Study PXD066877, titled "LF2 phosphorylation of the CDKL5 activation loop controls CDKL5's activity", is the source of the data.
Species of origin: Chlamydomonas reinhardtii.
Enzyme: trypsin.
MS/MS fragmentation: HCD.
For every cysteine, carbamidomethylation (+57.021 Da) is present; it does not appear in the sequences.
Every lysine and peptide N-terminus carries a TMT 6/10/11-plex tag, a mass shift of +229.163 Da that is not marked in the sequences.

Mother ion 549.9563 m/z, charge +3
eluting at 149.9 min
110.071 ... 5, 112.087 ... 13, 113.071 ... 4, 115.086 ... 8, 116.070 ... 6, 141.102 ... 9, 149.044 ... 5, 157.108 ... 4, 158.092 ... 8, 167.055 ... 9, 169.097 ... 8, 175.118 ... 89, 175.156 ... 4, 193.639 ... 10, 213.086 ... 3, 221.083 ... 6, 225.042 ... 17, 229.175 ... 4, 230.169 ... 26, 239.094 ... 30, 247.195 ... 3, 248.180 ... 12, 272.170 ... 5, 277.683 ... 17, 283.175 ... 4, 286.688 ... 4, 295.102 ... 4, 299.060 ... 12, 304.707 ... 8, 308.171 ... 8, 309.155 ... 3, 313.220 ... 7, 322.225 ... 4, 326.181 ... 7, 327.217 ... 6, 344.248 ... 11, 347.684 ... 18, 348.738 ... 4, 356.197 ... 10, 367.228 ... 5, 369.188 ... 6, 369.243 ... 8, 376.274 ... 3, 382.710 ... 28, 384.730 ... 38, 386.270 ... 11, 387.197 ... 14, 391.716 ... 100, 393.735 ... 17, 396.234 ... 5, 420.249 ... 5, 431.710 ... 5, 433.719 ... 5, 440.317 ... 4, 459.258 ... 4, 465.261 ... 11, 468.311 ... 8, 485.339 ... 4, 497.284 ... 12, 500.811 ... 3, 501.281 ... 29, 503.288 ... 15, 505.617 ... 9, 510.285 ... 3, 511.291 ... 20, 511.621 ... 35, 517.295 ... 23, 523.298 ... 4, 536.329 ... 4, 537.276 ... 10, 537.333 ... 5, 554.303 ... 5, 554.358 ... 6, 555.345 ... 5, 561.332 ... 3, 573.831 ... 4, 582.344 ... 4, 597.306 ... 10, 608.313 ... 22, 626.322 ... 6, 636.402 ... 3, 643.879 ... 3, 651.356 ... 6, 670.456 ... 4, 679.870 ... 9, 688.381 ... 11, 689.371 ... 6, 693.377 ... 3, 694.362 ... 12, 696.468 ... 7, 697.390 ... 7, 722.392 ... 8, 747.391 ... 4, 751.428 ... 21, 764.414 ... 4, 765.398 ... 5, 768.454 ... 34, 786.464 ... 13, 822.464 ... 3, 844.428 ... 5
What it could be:
1. RVS(+79.97)VDAPARPDR: 0.99
Elemental formula: C63[13C]4H116N22[15N]O23P
Cleavages seen: 6 of 11
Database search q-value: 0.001
Protein match: Uncharacterized protein (CHLRE_05g246950v5, A0A2K3DS55)
Residues: 183-194
Stretches of unproven order: S3-D5, P7-R9, P10-D11
Peak assignments: 391.72 (y7++) | 175.12 (y1+) | 384.73 (b5-H3PO4++) | 768.45 (b5-H3PO4+) | 382.71 (y7-H2O++) | 230.17 (whole tag) | 517.30 (prec-H3PO4+++) | 347.68 (y6-NH3++) | 277.68 (b3-H3PO4++) | 387.20 (y3+) | 112.09 (R-NH3 immonium) | 694.36 (y6-NH3+) | 386.27 (b1+) | 688.38 (b11-H3PO4++) | 356.20 (y6++) | 193.64 (b1++) | 597.31 (y5-NH3+) | 537.28 (internal-PARPD) | 141.10 (internal-AP-CO) | 158.09 (y1-NH3+) | 169.10 (internal-AP) | 468.31 (b2-NH3+) | 327.22 (b4-H3PO4++) | 554.36 (b3-H3PO4+) | 369.19 (y3-H2O+) | 396.23 (internal-APAR) | 420.25 (b6-H3PO4++) | 765.40 (y7-NH3+) | 433.72 (b5++) | 764.41 (y7-H2O+) | 582.34 (b9-H3PO4++) | 157.11 (y1-H2O+) | 485.34 (b2+) | 693.38 (y6-H2O+) | 213.09 (internal-PD)